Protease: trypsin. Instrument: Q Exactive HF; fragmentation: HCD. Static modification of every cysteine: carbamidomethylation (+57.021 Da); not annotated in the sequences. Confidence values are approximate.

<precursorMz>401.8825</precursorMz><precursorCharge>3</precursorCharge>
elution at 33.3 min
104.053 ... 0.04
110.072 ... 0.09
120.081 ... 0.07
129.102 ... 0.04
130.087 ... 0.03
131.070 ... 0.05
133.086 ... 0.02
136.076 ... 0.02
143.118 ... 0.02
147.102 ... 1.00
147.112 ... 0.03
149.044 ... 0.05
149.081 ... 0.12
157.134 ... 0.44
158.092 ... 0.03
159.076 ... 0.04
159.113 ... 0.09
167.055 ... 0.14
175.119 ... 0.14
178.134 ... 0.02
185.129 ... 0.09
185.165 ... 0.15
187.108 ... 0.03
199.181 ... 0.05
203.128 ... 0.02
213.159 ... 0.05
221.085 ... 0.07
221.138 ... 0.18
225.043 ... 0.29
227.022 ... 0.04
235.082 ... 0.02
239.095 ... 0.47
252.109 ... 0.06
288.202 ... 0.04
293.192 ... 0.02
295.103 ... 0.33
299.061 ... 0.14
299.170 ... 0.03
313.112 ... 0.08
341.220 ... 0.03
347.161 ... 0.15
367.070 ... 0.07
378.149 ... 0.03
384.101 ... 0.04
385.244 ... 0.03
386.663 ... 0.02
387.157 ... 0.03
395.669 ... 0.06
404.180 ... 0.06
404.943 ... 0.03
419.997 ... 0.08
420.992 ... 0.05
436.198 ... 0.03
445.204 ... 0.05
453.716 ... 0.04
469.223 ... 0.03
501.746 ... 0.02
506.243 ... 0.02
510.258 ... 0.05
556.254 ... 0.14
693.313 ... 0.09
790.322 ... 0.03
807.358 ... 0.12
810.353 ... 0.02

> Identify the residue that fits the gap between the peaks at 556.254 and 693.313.
Measured gap 137.059 versus residue mass 137.059: a match to histidine (H).

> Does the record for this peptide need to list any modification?
The answer is no.

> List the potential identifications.
ALLVNHSYMR, probability 99%

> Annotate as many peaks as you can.
104.05 → immonium M
110.07 → immonium H
136.08 → immonium Y
157.13 → a(2)
158.09 → y(1)-NH3
175.12 → y(1)
185.13 → b(2)
347.16 → y(5) 2+
395.67 → y(6)-NH3 2+
404.18 → y(6) 2+
445.20 → y(7)-NH3 2+
453.72 → y(7) 2+
469.22 → y(3)
501.75 → y(8)-NH3 2+
510.26 → y(8) 2+
556.25 → y(4)
693.31 → y(5)
790.32 → y(6)-NH3
807.36 → y(6)

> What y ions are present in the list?
y1, y3, y4, y5, y6, y7 and y8.

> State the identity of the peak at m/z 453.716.
The m/z 453.716 peak is y(7) 2+, meaning the last 7 residues (VNHSYMR), charge 2+.

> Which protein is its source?
Heterokaryon incompatibility domain-containing protein (CHLRE_08g358564v5, A0A2K3DGA6), residues 200 to 209.

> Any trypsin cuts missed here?
Missed sites: 0.